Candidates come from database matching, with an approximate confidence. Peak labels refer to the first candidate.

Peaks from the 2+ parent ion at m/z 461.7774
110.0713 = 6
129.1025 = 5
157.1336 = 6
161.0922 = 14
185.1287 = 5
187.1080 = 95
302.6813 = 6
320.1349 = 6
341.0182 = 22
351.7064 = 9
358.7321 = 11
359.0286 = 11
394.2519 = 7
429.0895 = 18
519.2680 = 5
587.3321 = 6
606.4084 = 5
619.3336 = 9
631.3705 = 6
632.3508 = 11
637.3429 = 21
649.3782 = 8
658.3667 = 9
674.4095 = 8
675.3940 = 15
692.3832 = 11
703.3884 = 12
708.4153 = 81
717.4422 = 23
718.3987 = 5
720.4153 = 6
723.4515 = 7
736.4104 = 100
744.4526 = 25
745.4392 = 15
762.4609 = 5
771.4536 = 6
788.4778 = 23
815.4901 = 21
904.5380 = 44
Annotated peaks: y2 = 161.09; y7 = 723.45; b6 = 649.38; b7 = 762.46; b3-NH3 = 320.13; b5-NH3 = 519.27; b6-H2O = 631.37; b6-NH3 = 632.35; b7-H2O = 744.45; b7-NH3 = 745.44; b8-H2O = 815.49; imm H = 110.07
Leading candidate: QAHKAILAA, very likely, 90%
Calculated monoisotopic mass: 921.5396 Da
Error: +0.7 ppm
Share of listed intensity explained: 18%
Backbone bonds with an ion: 3 of 8
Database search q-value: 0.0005
Observed mass: 921.540 Da
Stretches of unproven order: Q1-A2, H3-I6

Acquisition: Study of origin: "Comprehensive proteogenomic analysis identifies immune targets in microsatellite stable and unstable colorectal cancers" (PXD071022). Source species: Homo sapiens. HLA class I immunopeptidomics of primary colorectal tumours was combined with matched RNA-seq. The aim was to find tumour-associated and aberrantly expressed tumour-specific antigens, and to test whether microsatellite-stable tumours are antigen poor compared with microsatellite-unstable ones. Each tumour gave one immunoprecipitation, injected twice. Experimental condition: material: primary tumor tissue (colon); clinical group: colorectal adenocarcinoma; extract: HLA class I peptides (W6/32 immunoprecipitation). No protease was used to prepare these peptides. Instrument of acquisition: Orbitrap Ascend.